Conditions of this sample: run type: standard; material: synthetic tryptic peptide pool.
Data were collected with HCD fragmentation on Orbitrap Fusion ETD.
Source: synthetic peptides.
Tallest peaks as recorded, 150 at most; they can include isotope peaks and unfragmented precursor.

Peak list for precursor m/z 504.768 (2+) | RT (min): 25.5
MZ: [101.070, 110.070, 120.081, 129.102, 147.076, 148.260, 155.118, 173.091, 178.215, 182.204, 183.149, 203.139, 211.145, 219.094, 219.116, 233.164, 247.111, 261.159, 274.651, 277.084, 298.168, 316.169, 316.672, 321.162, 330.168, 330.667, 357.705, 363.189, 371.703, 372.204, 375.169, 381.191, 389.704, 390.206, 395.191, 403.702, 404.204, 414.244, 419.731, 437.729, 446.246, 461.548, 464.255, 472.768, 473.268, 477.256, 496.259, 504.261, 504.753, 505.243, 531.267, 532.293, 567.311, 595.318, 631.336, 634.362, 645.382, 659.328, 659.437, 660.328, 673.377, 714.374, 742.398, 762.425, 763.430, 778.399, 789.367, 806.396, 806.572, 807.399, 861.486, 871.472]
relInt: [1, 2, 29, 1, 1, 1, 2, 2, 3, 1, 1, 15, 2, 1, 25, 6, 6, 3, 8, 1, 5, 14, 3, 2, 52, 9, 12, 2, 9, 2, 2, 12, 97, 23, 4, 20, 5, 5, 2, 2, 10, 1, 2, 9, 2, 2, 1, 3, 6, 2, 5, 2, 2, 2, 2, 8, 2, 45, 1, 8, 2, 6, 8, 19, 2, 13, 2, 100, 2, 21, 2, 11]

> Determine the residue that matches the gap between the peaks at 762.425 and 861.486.
Taking the difference yields 99.061, in agreement with valine (V), residue mass 99.068.

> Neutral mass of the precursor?
1007.521 Da, calculated as (m/z − 1.00728) × 2.

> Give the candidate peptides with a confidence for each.
M[+15.9949]VQRQFIA (firm)

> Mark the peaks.
101.070	imm Q
120.081	imm F
203.139	y2
219.116	a2
233.164	internal FI-CO
247.111	b2
261.159	internal FI
321.162	b5-H2O++
330.168	b5++
330.667	b5++ isotope
375.169	b3
395.191	b6-NH3++
403.702	b6++
404.204	b6++ isotope
472.768	precursor-CH4SO++
473.268	precursor-CH4SO++ isotope
496.259	precursor-NH3++
531.267	b4
631.336	a5
634.362	y5
659.328	b5
660.328	b5 isotope
742.398	b6-CH4SO
762.425	y6
763.430	y6 isotope
778.399	a6
789.367	b6-NH3
806.396	b6
807.399	b6 isotope
861.486	y7